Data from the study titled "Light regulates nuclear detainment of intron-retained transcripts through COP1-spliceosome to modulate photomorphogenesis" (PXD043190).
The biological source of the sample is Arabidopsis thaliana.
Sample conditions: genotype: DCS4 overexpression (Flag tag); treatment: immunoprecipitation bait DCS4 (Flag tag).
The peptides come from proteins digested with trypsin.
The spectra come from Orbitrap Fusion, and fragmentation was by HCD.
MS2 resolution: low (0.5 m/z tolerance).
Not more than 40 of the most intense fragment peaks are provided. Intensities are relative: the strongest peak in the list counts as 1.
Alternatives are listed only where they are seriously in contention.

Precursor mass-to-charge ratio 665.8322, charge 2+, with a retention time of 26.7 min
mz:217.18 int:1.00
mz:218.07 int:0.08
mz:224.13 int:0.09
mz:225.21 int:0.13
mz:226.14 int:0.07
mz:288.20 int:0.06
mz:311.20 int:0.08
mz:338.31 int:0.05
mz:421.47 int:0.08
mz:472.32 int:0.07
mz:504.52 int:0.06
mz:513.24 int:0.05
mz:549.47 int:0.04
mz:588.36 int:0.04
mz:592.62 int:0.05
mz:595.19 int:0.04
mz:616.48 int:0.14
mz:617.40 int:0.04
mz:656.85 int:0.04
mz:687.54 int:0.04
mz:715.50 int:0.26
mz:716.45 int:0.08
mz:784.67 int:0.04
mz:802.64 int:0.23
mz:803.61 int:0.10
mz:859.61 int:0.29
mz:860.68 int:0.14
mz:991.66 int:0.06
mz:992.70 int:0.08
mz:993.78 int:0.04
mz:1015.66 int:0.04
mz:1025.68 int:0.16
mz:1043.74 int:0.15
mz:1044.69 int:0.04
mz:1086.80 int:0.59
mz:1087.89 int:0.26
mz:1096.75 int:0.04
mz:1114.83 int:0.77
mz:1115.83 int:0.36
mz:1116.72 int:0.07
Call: RQTTEVSGPSAPT - 99%
Modified residues: none
Chemical formula: C54H91N17O22
Explained intensity: 66%
Cleavages seen: 4 of 12
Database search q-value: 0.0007
Stretches of unproven order: R1-S7, P9-S10, P12-T13
Marked peaks: 217.18 = y2; 1114.83 = b11; 1115.83 = b11 isotope; 859.61 = b8; 715.50 = y8 or b6; 802.64 = b7; 1025.68 = b10-H2O; 1043.74 = b10; 616.48 = b5 or y7; 860.68 = b8 isotope; 803.61 = b7 isotope; 421.47 = b8-H2O²⁺; 472.32 = y5; 288.20 = y3; 1015.66 = a10; 687.54 = a6; 784.67 = b7-H2O; 1096.75 = b11-H2O; 1044.69 = b10 isotope